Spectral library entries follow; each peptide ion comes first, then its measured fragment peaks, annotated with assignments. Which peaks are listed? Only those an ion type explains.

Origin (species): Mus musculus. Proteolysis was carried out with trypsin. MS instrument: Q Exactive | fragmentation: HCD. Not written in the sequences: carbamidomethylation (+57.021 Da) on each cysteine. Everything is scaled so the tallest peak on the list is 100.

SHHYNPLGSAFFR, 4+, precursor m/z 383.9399
110.071, 17.8 "immonium H"; 112.087, 3.3 "immonium R-NH3"; 120.081, 100.0 "immonium F"; 136.075, 8.7 "immonium Y"; 158.092, 6.1 "y1-NH3"
175.118, 34.1 "y1"; 183.148, 8.4 "internal PL-CO"; 197.103, 3.9 "a2"; 211.143, 3.3 "internal PL"; 225.097, 24.4 "b2"
235.130, 9.1 "y3 2+"; 267.148, 7.9 "internal FF-CO"; 295.142, 3.6 "internal FF"; 305.160, 11.3 "y2-NH3"; 320.135, 30.9 "b5 2+"
322.186, 57.2 "y2"; 344.146, 6.0 "b3-H2O"; 360.148, 4.2 "b6-NH3 2+"; 362.156, 4.8 "b3"; 368.661, 34.7 "b6 2+"
415.170, 7.3 "internal HYN"; 452.226, 4.2 "y3-NH3"; 453.713, 3.8 "b8 2+"; 469.254, 56.3 "y3"; 525.220, 4.4 "b4"
540.291, 5.5 "y4"; 639.262, 36.9 "b5"
Estimated probability: 99%